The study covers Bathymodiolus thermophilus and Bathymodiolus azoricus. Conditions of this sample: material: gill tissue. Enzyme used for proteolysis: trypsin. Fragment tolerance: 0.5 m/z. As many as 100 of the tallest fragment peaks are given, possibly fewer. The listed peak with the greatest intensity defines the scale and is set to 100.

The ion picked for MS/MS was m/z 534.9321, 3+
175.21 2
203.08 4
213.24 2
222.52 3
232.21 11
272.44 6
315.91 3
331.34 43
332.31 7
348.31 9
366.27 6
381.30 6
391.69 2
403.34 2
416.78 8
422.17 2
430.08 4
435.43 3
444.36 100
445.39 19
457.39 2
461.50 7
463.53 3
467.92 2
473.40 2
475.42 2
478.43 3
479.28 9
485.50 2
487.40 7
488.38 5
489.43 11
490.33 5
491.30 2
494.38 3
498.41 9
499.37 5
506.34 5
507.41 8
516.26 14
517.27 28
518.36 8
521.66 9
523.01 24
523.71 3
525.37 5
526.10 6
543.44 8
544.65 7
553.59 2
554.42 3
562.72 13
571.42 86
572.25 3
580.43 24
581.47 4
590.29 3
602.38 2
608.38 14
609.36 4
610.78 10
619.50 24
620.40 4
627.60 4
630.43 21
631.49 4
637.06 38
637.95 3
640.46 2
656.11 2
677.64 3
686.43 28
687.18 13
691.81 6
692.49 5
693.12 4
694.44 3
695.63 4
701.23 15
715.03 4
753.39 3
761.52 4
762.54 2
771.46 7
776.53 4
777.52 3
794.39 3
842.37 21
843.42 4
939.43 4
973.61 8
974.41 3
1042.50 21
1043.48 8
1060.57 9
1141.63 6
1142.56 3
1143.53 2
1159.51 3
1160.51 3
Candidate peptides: {"DSYLEYAMSVIVGR": 0.99}
Elemental formula: C71H111N17O23S; Monoisotopic mass: 1601.7759 Da; Explained intensity: 65%; Backbone bonds with an ion: 11 of 13; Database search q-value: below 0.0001; Precursor neutral mass: 1601.774 Da
Fragment ions: {"232.21": "y2", "331.34": "y3", "444.36": "y4", "543.44": "y5", "630.43": "y6", "761.52": "y7", "416.78": "y8(2+)", "498.41": "y9(2+)", "562.72": "y10(2+)", "619.50": "y11(2+)", "701.23": "y12(2+)", "203.08": "b2", "366.27": "b3", "479.28": "b4", "608.38": "b5", "771.46": "b6", "842.37": "b7", "973.61": "b8", "1060.57": "b9", "1159.51": "b10", "580.43": "b10(2+)", "637.06": "b11(2+)", "686.43": "b12(2+)", "489.43": "y9-H2O(2+)", "348.31": "b3-H2O", "753.39": "b6-H2O", "1042.50": "b9-H2O", "571.42": "b10-H2O(2+)", "445.39": "y4 isotope", "609.36": "b5 isotope", "631.49": "y6 isotope", "762.54": "y7 isotope", "843.42": "b7 isotope", "1043.48": "b9-H2O isotope"}